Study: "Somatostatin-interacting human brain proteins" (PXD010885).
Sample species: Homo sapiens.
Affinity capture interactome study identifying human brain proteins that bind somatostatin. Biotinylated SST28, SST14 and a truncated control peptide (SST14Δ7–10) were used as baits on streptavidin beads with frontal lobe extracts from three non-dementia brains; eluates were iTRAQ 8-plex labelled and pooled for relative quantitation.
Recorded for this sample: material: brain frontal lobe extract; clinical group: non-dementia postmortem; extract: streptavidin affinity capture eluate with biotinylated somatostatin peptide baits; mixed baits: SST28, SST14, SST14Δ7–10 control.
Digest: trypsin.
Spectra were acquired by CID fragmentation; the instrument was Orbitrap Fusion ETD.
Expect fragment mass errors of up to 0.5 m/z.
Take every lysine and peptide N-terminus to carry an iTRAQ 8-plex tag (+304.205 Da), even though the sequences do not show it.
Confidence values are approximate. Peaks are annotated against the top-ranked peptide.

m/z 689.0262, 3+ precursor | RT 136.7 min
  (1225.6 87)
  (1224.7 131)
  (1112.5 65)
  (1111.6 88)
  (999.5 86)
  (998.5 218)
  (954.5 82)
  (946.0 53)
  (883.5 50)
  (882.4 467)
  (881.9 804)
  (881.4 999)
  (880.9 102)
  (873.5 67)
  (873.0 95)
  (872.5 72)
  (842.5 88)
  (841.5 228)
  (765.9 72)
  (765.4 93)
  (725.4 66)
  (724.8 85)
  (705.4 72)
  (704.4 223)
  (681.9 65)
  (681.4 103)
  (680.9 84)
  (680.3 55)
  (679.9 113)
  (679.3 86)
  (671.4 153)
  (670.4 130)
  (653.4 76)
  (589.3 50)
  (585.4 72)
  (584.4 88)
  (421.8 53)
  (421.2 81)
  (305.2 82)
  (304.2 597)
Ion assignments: 304.2 -> y2, 421.2 -> y7 2+, 653.4 -> b3, 681.4 -> b9 2+, 704.4 -> y6, 705.4 -> y6 isotope, 724.8 -> b10 2+, 765.4 -> b11-H2O 2+, 841.5 -> y7, 842.5 -> y7 isotope, 872.5 -> b13-H2O 2+, 881.4 -> b13 2+, 946.0 -> b14 2+, 954.5 -> y8, 998.5 -> b6, 999.5 -> b6 isotope, 1111.6 -> b7, 1112.5 -> b7 isotope, 1224.7 -> b8, 1225.6 -> b8 isotope
Sequence: AYNMVDIIHSVVDER
Est. probability: 99%
Mods: only the fixed ones
Intensity explained: 56%
Cleavages seen: 8 of 14
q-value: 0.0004
Organism: Homo sapiens
Observed mass: 2064.057 Da